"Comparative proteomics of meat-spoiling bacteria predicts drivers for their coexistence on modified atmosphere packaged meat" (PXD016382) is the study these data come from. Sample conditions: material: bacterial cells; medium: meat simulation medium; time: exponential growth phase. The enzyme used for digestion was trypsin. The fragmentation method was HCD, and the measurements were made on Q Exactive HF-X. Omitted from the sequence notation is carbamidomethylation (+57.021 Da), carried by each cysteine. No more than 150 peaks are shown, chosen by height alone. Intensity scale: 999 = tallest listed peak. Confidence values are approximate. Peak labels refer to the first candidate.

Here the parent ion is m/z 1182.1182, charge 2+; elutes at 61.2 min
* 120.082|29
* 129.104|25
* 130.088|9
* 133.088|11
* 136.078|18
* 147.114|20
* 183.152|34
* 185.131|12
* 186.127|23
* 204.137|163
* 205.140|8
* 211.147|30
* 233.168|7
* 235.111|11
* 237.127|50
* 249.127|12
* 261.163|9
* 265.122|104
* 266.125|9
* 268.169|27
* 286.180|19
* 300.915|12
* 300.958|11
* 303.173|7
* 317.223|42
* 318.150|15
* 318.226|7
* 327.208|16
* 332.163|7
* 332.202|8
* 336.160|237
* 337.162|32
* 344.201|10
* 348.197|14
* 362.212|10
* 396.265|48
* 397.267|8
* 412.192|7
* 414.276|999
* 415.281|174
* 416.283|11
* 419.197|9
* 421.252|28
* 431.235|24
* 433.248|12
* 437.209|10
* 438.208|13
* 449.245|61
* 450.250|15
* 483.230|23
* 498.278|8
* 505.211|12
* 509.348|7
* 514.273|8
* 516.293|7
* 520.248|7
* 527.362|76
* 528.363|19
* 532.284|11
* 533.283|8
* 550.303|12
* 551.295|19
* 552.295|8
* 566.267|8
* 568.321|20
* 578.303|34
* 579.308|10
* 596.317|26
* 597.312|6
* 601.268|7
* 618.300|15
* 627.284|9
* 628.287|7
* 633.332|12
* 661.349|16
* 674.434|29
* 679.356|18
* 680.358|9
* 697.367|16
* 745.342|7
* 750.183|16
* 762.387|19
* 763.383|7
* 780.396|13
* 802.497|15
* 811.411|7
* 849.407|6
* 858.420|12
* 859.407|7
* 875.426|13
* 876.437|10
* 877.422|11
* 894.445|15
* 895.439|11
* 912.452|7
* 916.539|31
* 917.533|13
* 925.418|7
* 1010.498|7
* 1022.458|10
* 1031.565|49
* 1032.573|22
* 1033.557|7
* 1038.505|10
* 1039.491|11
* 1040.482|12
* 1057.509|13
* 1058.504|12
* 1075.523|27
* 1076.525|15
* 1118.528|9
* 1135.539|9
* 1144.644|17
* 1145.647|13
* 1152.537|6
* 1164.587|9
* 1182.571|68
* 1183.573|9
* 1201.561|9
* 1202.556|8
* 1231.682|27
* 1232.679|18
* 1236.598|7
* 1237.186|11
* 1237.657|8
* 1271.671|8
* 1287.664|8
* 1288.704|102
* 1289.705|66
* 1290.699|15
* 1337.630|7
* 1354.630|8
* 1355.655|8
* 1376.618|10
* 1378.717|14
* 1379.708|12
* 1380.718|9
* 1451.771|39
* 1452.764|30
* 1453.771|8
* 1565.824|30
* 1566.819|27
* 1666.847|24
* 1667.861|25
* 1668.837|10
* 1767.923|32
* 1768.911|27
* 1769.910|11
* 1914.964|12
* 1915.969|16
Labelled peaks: 120.08 -> imm F, 129.10 -> y1-H2O, 130.09 -> y1-NH3, 136.08 -> imm Y, 147.11 -> y1, 183.15 -> internal IP-CO, 185.13 -> internal AL, 186.13 -> y2-H2O, 204.14 -> y2, 205.14 -> y2 13C, 211.15 -> internal IP, 233.17 -> internal LF-CO, 235.11 -> internal YA, 237.13 -> a2, 249.13 -> internal FT, 261.16 -> internal LF, 265.12 -> b2, 266.13 -> b2 13C, 268.17 -> internal PLG, 317.22 -> y3, 318.15 -> b3-H2O, 318.23 -> y3 13C, 332.20 -> internal ALF, 336.16 -> b3, 337.16 -> b3 13C, 344.20 -> internal LFT-H2O, 348.20 -> internal YAL, 362.21 -> internal LFT, 396.27 -> y4-H2O, 397.27 -> y4-H2O 13C, 414.28 -> y4, 415.28 -> y4 13C, 416.28 -> y4 13C2, 421.25 -> a4, 431.24 -> b4-H2O, 433.25 -> internal ALFT, 449.25 -> b4, 450.25 -> b4 13C, 505.21 -> internal DNQF, 527.36 -> y5, 528.36 -> y5 13C, 568.32 -> a5, 578.30 -> b5-H2O, 579.31 -> b5-H2O 13C, 596.32 -> b5, 674.43 -> y6, 679.36 -> b6-H2O, 680.36 -> b6-H2O 13C, 697.37 -> b6, 780.40 -> b7-H2O, 802.50 -> y7, 894.45 -> b8-H2O, 912.45 -> b8, 916.54 -> y8, 1031.57 -> y9, 1032.57 -> y9 13C, 1057.51 -> b9-H2O, 1058.50 -> b9-H2O 13C, 1075.52 -> b9, 1076.53 -> b9 13C, 1144.64 -> y10, 1145.65 -> y10 13C, 1201.56 -> b11-H2O, 1202.56 -> b11-H2O 13C, 1231.68 -> y11, 1232.68 -> y11 13C, 1271.67 -> y12-NH3, 1288.70 -> y12, 1289.71 -> y12 13C, 1290.70 -> y12 13C2, 1451.77 -> y13, 1452.76 -> y13 13C, 1453.77 -> y13 13C2, 1565.82 -> y14, 1566.82 -> y14 13C, 1666.85 -> y15, 1667.86 -> y15 13C, 1767.92 -> y16, 1914.96 -> y17, 1915.97 -> y17 13C
Match: TYALFTTNYGSIDNQFIPLGK (almost certain)
Modified residues: none
Theoretical neutral mass: 2362.1845 Da
Error: +15.8 ppm
Order taken from the database: T1-Y2